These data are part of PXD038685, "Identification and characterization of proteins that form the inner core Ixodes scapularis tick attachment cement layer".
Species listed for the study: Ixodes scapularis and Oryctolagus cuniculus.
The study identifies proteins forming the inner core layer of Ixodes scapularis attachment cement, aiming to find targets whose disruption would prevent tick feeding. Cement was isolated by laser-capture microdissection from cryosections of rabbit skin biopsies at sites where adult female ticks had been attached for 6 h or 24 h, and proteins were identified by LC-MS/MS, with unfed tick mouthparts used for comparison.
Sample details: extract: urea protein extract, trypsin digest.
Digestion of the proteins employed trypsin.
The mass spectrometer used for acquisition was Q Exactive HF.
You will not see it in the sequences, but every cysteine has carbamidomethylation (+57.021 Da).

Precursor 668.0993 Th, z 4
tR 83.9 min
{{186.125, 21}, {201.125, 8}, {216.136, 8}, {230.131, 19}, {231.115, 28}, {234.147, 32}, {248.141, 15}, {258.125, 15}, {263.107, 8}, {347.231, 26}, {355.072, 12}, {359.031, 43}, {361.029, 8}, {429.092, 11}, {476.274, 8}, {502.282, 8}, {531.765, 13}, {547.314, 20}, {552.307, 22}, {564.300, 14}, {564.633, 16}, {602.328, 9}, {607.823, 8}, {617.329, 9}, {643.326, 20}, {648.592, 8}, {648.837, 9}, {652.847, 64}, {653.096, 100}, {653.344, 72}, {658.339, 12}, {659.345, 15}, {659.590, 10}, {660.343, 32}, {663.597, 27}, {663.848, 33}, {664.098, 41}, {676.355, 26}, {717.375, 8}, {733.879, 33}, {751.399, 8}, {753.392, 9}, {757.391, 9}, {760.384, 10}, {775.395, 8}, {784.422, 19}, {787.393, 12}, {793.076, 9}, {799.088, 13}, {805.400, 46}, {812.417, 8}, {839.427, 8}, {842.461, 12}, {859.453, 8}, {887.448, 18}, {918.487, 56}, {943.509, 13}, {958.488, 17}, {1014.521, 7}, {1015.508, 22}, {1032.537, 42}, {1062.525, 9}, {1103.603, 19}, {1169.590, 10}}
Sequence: QFVERPFAGK[Carbamyl]FSEGKLEEAELSK (90%)
Modified residues: carbamylation on K10; Intensity explained: 54%; Precursor neutral mass: 2668.368 Da
Matched peaks: 234.147 y2 | 347.231 y3 | 476.274 y4 | 547.314 y5 | 676.355 y6 | 805.400 y7 | 918.487 y8 | 1103.603 y10 | 552.307 y10++ | 733.879 y13++ | 660.343 b5 | 1032.537 b9 | 602.328 b10++ | 812.417 b14++ | 216.136 y2-H2O | 230.131 y4-NH3++ | 658.339 y6-H2O | 787.393 y7-H2O | 607.823 y11-H2O++ | 839.427 y15-NH3++ | 258.125 b2-H2O | 643.326 b5-NH3 | 887.448 b7-NH3 | 958.488 b8-NH3 | 1014.521 b9-H2O | 1015.508 b9-NH3 | 248.141 a2 | 663.597 p-H2O++++ | 663.848 p-NH3++++ | 186.125 internal-GK | 201.125 internal-LS | 664.098 p-NH3++++ isotope